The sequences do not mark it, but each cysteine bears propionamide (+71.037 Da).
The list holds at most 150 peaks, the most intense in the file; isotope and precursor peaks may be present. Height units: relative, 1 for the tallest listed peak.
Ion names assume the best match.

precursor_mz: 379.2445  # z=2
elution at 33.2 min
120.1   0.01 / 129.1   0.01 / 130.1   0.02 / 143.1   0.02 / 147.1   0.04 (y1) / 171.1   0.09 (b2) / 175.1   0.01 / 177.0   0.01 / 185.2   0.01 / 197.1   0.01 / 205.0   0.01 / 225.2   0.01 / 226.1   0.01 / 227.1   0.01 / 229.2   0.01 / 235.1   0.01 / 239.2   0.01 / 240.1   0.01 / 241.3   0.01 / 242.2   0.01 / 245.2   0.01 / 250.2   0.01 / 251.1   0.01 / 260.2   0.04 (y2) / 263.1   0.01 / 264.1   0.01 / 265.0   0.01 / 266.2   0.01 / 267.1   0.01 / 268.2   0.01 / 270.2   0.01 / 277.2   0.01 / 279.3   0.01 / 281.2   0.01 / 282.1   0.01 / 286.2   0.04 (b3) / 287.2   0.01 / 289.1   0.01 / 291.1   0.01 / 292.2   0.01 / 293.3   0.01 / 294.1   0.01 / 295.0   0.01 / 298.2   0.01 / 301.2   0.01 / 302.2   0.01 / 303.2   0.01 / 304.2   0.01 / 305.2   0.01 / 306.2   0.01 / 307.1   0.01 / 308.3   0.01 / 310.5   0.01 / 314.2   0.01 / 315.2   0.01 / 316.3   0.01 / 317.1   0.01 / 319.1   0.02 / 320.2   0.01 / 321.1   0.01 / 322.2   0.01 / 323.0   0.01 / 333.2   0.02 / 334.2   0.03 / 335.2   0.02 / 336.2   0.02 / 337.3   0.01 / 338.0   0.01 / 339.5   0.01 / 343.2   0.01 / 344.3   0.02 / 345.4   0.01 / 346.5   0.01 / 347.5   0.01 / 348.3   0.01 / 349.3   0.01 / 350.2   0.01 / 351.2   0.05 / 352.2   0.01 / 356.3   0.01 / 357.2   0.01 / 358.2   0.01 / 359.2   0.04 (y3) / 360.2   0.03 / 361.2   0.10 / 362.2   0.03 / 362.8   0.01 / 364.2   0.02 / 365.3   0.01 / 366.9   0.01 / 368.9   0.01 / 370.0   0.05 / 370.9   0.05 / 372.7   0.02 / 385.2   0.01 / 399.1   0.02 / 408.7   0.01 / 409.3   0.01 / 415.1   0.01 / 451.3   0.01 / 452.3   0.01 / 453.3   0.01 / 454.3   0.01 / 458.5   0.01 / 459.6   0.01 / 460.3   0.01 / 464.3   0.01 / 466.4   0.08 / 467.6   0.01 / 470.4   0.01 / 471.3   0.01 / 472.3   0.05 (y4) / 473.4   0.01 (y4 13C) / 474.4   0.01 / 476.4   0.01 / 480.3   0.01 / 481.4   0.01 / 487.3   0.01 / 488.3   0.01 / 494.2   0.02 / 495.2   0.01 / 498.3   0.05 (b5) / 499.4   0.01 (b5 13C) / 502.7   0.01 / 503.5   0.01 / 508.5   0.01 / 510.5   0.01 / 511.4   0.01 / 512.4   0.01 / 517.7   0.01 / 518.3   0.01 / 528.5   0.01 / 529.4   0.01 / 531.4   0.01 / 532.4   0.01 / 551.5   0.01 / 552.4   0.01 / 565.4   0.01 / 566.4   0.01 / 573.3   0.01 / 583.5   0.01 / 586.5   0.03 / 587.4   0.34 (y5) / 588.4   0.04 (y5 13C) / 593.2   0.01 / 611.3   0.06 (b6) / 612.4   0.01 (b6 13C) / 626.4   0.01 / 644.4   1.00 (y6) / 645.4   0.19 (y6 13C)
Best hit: IGDLVIK
ID confidence: very strong, 99%
Not ruled out: none found
Calculated mass: 756.4745 Da; Mass error: -0.1 ppm; Bonds covered: 6 of 6

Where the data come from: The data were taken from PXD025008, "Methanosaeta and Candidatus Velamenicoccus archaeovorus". Proteins were digested with trypsin. MS2 spectra: CID, acquired on LTQ Orbitrap Velos. Low-resolution MS/MS; allow 0.5 m/z on fragment masses.